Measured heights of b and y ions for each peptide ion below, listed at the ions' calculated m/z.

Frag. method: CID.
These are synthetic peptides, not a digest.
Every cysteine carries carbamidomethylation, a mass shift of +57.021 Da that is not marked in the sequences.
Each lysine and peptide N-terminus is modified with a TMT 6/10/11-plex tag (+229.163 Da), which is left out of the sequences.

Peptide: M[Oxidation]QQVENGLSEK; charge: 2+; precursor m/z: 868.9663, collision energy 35
```text
• 376.2757=100 = y1
• 377.2056=27 = b1
• 381.7316=1 = y5++
• 438.7531=2 = y6++
• 503.2744=1 = y7++
• 505.3183=37 = y2
• 552.8085=5 = y8++
• 592.3503=73 = y3
• 633.3228=21 = b3
• 680.8671=9 = y10++
• 705.4344=23 = y4
• 732.3912=41 = b4
• 762.4559=62 = y5
• 861.4338=30 = b5
• 876.4988=53 = y6
• 975.4767=22 = b6
• 1005.5414=84 = y7
• 1032.4982=4 = b7
• 1104.6099=54 = y8
• 1145.5823=23 = b8
• 1232.6143=46 = b9
• 1360.7269=46 = y10
• 1361.6569=52 = b10
```

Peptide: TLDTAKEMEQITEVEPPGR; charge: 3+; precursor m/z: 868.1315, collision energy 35
```text
• 329.1932=2 = y3
• 331.2179=3 = b1
• 392.2034=1 = y7++
• 426.2459=61 = y4
• 444.3019=3 = b2
• 544.8394=8 = b6++
• 555.2885=4 = y5
• 559.3289=29 = b3
• 609.3607=11 = b7++
• 627.8199=2 = y11++
• 654.3569=9 = y6
• 660.3766=5 = b4
• 674.8810=9 = b8++
• 731.4137=4 = b5
• 739.4023=34 = b9++
• 783.3995=7 = y7
• 803.4316=68 = b10++
• 884.4472=14 = y8
• 910.4974=17 = b12++
• 936.4904=5 = y14++
• 972.0089=5 = y15++
• 975.0187=41 = b13++
• 997.5313=8 = y9
• 1022.5328=43 = y16++
• 1024.5530=33 = b14++
• 1080.0463=17 = y17++
• 1089.0742=100 = b15++
• 1125.5898=8 = y10
• 1136.5883=8 = y18++
• 1137.6006=4 = b16++
• 1214.6377=10 = b18++
• 1217.7142=2 = b7
• 1254.6324=4 = y11
• 1348.7546=1 = b8
• 1385.6730=4 = y12
• 1477.7972=2 = b9
• 1514.7156=2 = y13
```

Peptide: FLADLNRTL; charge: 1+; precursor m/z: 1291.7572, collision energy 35
```text
• 377.2386=3 = b1
• 490.3227=9 = b2
• 503.2936=9 = y4
• 561.3598=10 = b3
• 616.3777=100 = y5
• 676.3867=46 = b4
• 731.4046=9 = y6
• 789.4708=13 = b5
• 802.4418=3 = y7
• 903.5137=18 = b6
• 915.5258=5 = y8
• 1059.6149=34 = b7
• 1160.6625=18 = b8
```

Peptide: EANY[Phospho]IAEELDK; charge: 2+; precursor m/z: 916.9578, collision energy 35
```text
• 359.2128=25 = b1
• 376.2757=100 = y1
• 430.2499=12 = b2
• 491.3027=20 = y2
• 544.2928=17 = b3
• 604.3867=27 = y3
• 733.4293=31 = y4
• 787.3225=25 = b4
• 862.4719=16 = y5
• 900.4066=26 = b5
• 933.5090=30 = y6
• 971.4437=14 = b6
• 1046.5931=20 = y7
• 1100.4863=28 = b7
• 1229.5288=25 = b8
• 1289.6228=7 = y8
• 1342.6129=16 = b9
• 1403.6656=13 = y9
• 1457.6399=71 = b10
• 1474.7028=20 = y10
```